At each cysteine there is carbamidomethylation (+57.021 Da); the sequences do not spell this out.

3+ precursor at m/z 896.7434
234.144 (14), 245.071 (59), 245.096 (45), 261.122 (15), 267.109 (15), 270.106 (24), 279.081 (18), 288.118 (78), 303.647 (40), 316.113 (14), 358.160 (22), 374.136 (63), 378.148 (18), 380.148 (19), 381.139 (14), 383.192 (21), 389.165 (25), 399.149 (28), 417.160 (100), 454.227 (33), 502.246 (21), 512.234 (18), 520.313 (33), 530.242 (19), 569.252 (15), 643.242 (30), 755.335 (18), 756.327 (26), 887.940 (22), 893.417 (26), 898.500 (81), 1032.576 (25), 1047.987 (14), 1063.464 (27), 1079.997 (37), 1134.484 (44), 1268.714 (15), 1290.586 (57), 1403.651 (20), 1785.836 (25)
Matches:
  TADEIPM(+15.99)EPGDIIGVAGNHWDGYSK | 99%
Modified residues: oxidation on M7; Calculated monoisotopic mass: 2687.2173 Da; Bond coverage: 12 of 24; Protein's organism: Homo sapiens; Order not shown by the fragments: T1-D3, P6-E8, P9-I12, G14-V15, G17-H19, G22-Y23, S24-K25
Fragment ions:
234.144 14 y2+
245.071 59 none
245.096 45 int PM(+15.99)
261.122 15 none
267.109 15 none
270.106 24 b3-H2O+
279.081 18 none
288.118 78 b3+
303.647 40 none
316.113 14 int ADE
358.160 22 int DEI
374.136 63 int PM(+15.99)E
378.148 18 none
380.148 19 none
381.139 14 none
383.192 21 int PGDI
389.165 25 a4+
399.149 28 b4-H2O+
417.160 100 b4+
454.227 33 y4+
502.246 21 a5+
512.234 18 b5-H2O+
520.313 33 none
530.242 19 b5+
569.252 15 y5+
643.242 30 none
755.335 18 y6+
756.327 26 b7-H2O+
887.940 22 none
893.417 26 y17++
898.500 81 none
1032.576 25 none
1047.987 14 y20-CH4SO++
1063.464 27 y9+
1079.997 37 y20++
1134.484 44 y10+
1268.714 15 none
1290.586 57 y12+
1403.651 20 y13+
1785.836 25 y17+

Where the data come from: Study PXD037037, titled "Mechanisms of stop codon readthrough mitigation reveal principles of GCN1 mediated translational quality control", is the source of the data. Organisms in this study: Caenorhabditis elegans and Homo sapiens. Digestion: trypsin. Spectra from Q Exactive HF, fragmentation method HCD.